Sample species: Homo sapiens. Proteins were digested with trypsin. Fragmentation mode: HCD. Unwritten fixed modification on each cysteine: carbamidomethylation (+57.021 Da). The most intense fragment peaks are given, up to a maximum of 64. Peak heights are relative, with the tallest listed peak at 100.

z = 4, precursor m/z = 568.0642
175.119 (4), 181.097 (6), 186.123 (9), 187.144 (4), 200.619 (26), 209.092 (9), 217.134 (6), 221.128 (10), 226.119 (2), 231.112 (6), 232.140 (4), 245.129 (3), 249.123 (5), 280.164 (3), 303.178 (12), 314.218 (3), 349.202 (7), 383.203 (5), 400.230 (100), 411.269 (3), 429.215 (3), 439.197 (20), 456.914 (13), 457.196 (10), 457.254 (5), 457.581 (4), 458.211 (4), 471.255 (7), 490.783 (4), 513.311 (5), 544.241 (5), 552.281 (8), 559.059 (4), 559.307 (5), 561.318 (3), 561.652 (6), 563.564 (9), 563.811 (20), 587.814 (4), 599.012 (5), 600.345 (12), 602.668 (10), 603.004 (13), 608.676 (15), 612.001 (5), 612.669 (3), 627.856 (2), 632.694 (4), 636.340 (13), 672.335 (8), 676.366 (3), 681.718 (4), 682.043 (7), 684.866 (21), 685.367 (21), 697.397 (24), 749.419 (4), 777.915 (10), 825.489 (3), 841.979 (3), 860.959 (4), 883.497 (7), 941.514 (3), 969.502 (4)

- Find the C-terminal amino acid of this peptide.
  Arginine, symbol R.

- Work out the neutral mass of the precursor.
  The expression (m/z − 1.00728) × 4 evaluates to 2268.228 Da.

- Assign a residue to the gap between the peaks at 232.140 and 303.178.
  Spacing 71.038 -> alanine (A), residue mass 71.037.

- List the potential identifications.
  EPFTLGKKPPFSDKPSIPAGR
Posterior probability: 99%
Could also be: none in contention

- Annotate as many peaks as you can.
  175.119 [y1]; 186.123 [internal GK]; 200.619 [y4(2+)]; 209.092 [b2-H2O]; 217.134 [internal PF-CO]; 221.128 [internal FT-CO]; 226.119 [internal PAG]; 231.112 [internal FT-H2O]; 232.140 [y2]; 245.129 [internal PF]; 249.123 [internal FT]; 303.178 [y3]; 314.218 [internal GKK]; 349.202 [y7(2+)]; 383.203 [y4-NH3]; 400.230 [y4]; 411.269 [internal GKKP]; 429.215 [internal PPFS]; 456.914 [y13(3+)]; 490.783 [b9-H2O(2+)]; 513.311 [y5]; 544.241 [internal PPFSD]; 561.318 [y16(3+)]; 561.652 [y16(3+) iso1]; 563.564 [parent-H2O(4+)]; 563.811 [parent-NH3(4+)]; 587.814 [y11(2+)]; 599.012 [y17(3+)]; 600.345 [y6]; 632.694 [y18(3+)]; 636.340 [y12(2+)]; 672.335 [internal PPFSDK]; 681.718 [y19(3+)]; 684.866 [y13(2+)]; 685.367 [y13(2+) iso1]; 697.397 [y7]; 777.915 [b14-H2O(2+)]; 825.489 [y8]; 883.497 [b8-H2O]